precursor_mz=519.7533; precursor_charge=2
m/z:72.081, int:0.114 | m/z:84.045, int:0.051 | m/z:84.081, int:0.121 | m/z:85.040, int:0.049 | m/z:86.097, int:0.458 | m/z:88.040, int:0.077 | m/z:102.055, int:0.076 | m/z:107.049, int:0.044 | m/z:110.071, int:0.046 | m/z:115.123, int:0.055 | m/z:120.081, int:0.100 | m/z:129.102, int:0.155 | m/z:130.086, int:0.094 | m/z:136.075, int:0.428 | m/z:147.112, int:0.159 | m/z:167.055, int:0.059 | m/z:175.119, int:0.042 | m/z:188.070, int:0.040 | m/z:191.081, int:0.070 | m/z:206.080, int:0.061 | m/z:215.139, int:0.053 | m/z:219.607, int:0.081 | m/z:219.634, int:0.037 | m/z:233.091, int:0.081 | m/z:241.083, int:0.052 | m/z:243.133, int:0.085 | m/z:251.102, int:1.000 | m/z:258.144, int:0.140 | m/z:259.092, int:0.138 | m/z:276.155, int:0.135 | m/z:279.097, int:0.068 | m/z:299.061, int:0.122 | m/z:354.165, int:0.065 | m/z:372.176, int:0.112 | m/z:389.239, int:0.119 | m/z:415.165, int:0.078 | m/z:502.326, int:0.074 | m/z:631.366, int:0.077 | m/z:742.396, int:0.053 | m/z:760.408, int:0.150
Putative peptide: DYEELLEK
Assignment confidence: 0.99
PTMs: none
Backbone bonds with an ion: 6 of 7
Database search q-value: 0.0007
Organism: Plasmodium falciparum
Precursor neutral mass: 1037.492 Da
What each peak is:
m/z:72.081, int:0.114, ann:n/a | m/z:84.045, int:0.051, ann:E-H2O immonium | m/z:84.081, int:0.121, ann:K-NH3 immonium | m/z:85.040, int:0.049, ann:n/a | m/z:86.097, int:0.458, ann:L/I immonium | m/z:88.040, int:0.077, ann:a(1) | m/z:102.055, int:0.076, ann:E immonium | m/z:107.049, int:0.044, ann:n/a | m/z:110.071, int:0.046, ann:n/a | m/z:115.123, int:0.055, ann:n/a | m/z:120.081, int:0.100, ann:n/a | m/z:129.102, int:0.155, ann:y(1)-H2O | m/z:130.086, int:0.094, ann:y(1)-NH3 | m/z:136.075, int:0.428, ann:Y immonium | m/z:147.112, int:0.159, ann:y(1) | m/z:167.055, int:0.059, ann:n/a | m/z:175.119, int:0.042, ann:n/a | m/z:188.070, int:0.040, ann:n/a | m/z:191.081, int:0.070, ann:n/a | m/z:206.080, int:0.061, ann:n/a | m/z:215.139, int:0.053, ann:internal-EL-CO | m/z:219.607, int:0.081, ann:n/a | m/z:219.634, int:0.037, ann:n/a | m/z:233.091, int:0.081, ann:n/a | m/z:241.083, int:0.052, ann:internal-EE-H2O | m/z:243.133, int:0.085, ann:internal-EL | m/z:251.102, int:1.000, ann:a(2) | m/z:258.144, int:0.140, ann:y(2)-H2O | m/z:259.092, int:0.138, ann:internal-EE | m/z:276.155, int:0.135, ann:y(2) | m/z:279.097, int:0.068, ann:b(2) | m/z:299.061, int:0.122, ann:n/a | m/z:354.165, int:0.065, ann:internal-EEL-H2O | m/z:372.176, int:0.112, ann:internal-EEL | m/z:389.239, int:0.119, ann:y(3) | m/z:415.165, int:0.078, ann:n/a | m/z:502.326, int:0.074, ann:y(4) | m/z:631.366, int:0.077, ann:y(5) | m/z:742.396, int:0.053, ann:y(6)-H2O | m/z:760.408, int:0.150, ann:y(6)

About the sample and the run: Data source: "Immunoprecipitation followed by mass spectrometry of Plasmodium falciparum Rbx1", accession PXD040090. The material is from Plasmodium falciparum 3D7. Interaction partners of the Plasmodium falciparum RING-box protein Rbx1 were identified by Myc-Trap immunoprecipitation from parasites episomally expressing myc-tagged PfRbx1. Wild type D10 parasites processed the same way served as the control, with three experiments each. Experimental condition: genotype: episomal PfRbx1-myc expression; treatment: Myc-Trap immunoprecipitation; extract: anti-Myc immunoprecipitate eluate. The digest was prepared with trypsin. Spectra from Q Exactive HF, fragmentation method HCD.